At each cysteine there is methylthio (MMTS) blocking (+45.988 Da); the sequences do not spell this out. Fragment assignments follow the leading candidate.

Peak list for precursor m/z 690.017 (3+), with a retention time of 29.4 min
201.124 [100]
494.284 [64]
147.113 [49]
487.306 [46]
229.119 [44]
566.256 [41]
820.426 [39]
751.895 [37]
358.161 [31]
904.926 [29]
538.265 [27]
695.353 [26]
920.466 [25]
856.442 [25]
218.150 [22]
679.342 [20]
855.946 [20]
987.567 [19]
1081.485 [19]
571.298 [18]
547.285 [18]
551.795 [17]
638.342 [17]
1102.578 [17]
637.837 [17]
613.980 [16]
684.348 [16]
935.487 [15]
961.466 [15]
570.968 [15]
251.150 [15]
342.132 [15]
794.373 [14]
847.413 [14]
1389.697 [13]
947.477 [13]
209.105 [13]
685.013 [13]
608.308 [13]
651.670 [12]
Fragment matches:
y_1 +K 147.11
y_8 987.57
y_8++ 494.28
y_9 +N[Deamidated] 1102.58
y_9++ 551.80
y_11++ +TA 637.84
y_12 +D 1389.70
y_12++ 695.35
y_13++ +I 751.90
y_14++ +H 820.43
y_15++ +A 855.95
y_15+++ 570.97
y_16++ +E 920.47
y_16+++ 613.98
y_17+++ +L 651.67
b_2 +DL 229.12
b_3 +E 358.16
b_5 +AH 566.26
b_6 +I 679.34
b_7 +D 794.37
b_10 +TAN[Deamidated] 1081.49
b_16++ 904.93
b_17++ +I 961.47
a_2 201.12
a_5 538.27
p-NH3+++ 684.35
internal AH 209.11
internal HI 251.15
y_15+++ 13C 571.30
y_11++ 13C 638.34
y_15++ 13C 856.44
Candidate: DLEAHIDTAN[Deamidated]KNREEAIK [very strong, 99%]
Modified residues: deamidation on N10
Calculated monoisotopic mass: 2067.0233 Da
Organism: Mus musculus
Precursor neutral mass: 2067.029 Da

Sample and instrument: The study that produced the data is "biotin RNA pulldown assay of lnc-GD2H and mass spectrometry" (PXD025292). The sample material stems from Mus musculus. The study asks which proteins bind the long non-coding RNA lnc-GD2H in mouse C2C12 myoblasts. Biotinylated lnc-GD2H RNA made by in vitro transcription was incubated with C2C12 protein extract and pulled down with streptavidin beads. A gel band differing from the antisense control was excised for MS identification. Recorded for this sample: strain: C2C12; material: myoblast cell protein extract; treatment: biotinylated lnc-GD2H RNA pulldown; extract: streptavidin RNA pulldown, excised gel band. The digestion used trypsin. MS used: Q Exactive.